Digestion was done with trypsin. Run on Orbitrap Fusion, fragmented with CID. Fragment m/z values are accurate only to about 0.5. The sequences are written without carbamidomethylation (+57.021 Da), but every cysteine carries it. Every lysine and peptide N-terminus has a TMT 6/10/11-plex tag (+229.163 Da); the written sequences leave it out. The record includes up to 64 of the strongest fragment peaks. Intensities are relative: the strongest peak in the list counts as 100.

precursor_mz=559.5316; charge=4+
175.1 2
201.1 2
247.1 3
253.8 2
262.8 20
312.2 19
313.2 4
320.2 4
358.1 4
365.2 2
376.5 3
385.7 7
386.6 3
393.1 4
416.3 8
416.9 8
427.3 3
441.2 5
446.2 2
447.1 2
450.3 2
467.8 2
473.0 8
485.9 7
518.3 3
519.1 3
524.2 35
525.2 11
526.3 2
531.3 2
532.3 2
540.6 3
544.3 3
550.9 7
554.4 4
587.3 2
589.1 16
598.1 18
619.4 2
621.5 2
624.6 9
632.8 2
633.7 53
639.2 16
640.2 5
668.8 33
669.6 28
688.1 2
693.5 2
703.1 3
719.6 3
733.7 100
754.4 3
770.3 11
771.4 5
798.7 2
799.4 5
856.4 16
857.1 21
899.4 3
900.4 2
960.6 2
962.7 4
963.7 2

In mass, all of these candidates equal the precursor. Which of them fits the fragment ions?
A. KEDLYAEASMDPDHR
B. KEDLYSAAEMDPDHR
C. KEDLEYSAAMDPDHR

(B)
How many b and y ions does each candidate match? 21 for A, 26 for B and 18 for C.

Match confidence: confident, 99%
Fragment assignments:
175.1,y1+
262.8,y4++
312.2,y2+
427.3,y3+
450.3,y7++
485.9,y8++
524.2,y4+
525.2,y4+ 13C
587.3,b1+
589.1,b6-H2O++
598.1,b6++
633.7,b7++
639.2,y5+
640.2,y5+ 13C
668.8,b8++
733.7,b9++
770.3,y6+
771.4,y6+ 13C
856.4,b11++
899.4,y7+
962.7,b13++